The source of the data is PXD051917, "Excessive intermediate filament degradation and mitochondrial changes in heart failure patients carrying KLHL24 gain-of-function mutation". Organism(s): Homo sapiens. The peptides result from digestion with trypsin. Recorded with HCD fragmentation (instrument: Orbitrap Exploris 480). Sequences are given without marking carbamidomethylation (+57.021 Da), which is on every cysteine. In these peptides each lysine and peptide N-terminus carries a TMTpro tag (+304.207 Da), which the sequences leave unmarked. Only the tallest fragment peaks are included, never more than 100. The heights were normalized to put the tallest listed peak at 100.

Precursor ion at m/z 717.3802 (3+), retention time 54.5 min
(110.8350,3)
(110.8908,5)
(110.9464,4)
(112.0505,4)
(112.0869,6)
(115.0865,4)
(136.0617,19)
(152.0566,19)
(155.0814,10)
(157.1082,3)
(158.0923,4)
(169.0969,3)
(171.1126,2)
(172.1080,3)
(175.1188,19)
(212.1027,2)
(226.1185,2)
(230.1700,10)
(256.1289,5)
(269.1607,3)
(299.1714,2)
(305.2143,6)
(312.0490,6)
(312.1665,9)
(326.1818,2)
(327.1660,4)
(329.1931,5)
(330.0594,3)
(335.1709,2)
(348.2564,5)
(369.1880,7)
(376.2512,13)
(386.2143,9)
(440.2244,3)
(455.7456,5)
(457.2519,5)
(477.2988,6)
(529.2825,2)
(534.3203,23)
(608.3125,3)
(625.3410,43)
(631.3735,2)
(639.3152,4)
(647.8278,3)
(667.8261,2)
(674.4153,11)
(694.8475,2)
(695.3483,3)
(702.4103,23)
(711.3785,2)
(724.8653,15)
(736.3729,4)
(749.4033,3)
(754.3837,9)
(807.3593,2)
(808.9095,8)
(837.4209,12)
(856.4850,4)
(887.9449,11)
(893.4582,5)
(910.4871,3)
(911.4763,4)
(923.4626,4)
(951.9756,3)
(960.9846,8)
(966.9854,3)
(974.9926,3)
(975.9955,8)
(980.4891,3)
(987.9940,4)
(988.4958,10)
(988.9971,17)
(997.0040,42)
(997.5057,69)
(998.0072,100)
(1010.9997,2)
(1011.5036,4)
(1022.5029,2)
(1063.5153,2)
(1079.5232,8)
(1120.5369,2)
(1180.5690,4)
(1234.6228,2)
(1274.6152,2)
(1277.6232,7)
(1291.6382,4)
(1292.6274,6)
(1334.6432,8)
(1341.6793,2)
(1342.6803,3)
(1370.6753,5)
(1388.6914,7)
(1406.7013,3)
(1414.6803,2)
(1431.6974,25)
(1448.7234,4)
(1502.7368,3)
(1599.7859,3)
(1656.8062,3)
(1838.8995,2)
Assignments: 175.1188 y1+ +R, 329.1931 y3+ +PG, 386.2143 y4+ +G, 457.2519 y5+ +A, 625.3410 y7+ +PA, 754.3837 y8+ +E, 910.4871 y9+ +R, 455.7456 y9++, 647.8278 y13++, 1448.7234 y15+ +PG, 724.8653 y15++, 808.9095 y17++ +PA, 837.4209 y18++ +G, 887.9449 y19++ +T, 376.2512 b1+ +A, 477.2988 b2+ +T, 534.3203 b3+ +G, 631.3735 b4+ +P, 702.4103 b5+ +A, 856.4850 b7+ +PG, 911.4763 b17++, 157.1082 y1-H2O+, 158.0923 y1-NH3+, 312.1665 y3-NH3+, 369.1880 y4-NH3+, 440.2244 y5-NH3+, 608.3125 y7-NH3+, 736.3729 y8-H2O+, 893.4582 y9-NH3+, 1022.5029 y10-NH3+, 1079.5232 y11-NH3+, 1180.5690 y12-NH3+, 1277.6232 y13-NH3+, 639.3152 y13-NH3++, 1334.6432 y14-NH3+, 667.8261 y14-NH3++, 1431.6974 y15-NH3+, 1502.7368 y16-NH3+, 1599.7859 y17-NH3+, 1656.8062 y18-NH3+, 348.2564 a1+, 674.4153 a5+, 711.3785 parent-H2O+++, 155.0814 int. GP, 169.0969 int. PA, 212.1027 int. GPG, 226.1185 int. GPA, 256.1289 int. TGP, 327.1660 int. TGPA, 112.0869 imm(R-NH3), 305.2143 tag ion
Top candidate: ATGPAPGPTGEREPAAGPGR - 0.99
Modified residues: only the fixed ones; Molecular formula: C85[13C]7H149N27[15N]2O30; Precursor mass error: -0.6 ppm; Intensity explained: 48%; Backbone bonds with an ion: 13 of 19; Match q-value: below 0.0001; Source protein: Microtubule-associated protein 6 (MAP6, Q96JE9); Residues: 82-101; Taxon: Homo sapiens; Order not shown by the fragments: P6-G7, P8-E11, P14-A15, P18-G19